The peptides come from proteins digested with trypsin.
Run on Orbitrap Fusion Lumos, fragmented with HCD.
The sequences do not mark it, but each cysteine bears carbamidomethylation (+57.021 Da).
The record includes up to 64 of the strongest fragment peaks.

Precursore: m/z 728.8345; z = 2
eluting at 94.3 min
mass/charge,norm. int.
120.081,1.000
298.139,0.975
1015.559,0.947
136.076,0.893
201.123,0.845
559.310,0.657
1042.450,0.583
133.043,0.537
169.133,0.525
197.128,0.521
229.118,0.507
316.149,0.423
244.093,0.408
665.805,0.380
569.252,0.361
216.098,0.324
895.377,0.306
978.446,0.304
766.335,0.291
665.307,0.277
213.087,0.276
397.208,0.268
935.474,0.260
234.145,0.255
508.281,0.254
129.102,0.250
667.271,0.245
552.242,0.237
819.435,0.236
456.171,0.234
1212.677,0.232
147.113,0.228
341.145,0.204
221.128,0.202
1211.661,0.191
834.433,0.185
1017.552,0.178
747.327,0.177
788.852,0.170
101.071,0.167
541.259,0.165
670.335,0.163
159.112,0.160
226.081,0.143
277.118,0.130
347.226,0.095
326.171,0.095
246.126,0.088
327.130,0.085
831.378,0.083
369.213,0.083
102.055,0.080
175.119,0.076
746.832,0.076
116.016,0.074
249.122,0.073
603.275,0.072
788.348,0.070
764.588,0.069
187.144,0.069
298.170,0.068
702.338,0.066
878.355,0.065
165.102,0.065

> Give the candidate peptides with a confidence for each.
DLSVFEVDGNM[Oxidation]SK, 99%

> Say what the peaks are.
mz,ion
102.055,Imm-E
120.081,Imm-F
129.102,y1-H2O
147.113,y1
201.123,a2
229.118,b2
234.145,y2
298.139,b3-H2O
316.149,b3
397.208,b4-H2O
552.242,y5
603.275,y6-CH4SO
667.271,y6
702.338,y7-CH4SO
766.335,y7
831.378,y8-CH4SO
878.355,y8-NH3
895.377,y8
978.446,y9-CH4SO
1042.450,y9

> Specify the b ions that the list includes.
b2 and b3.

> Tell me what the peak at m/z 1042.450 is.
The peak at m/z 1042.450 is assigned to y9, which represents the last 9 residues (FEVDGNMSK), charge 1+.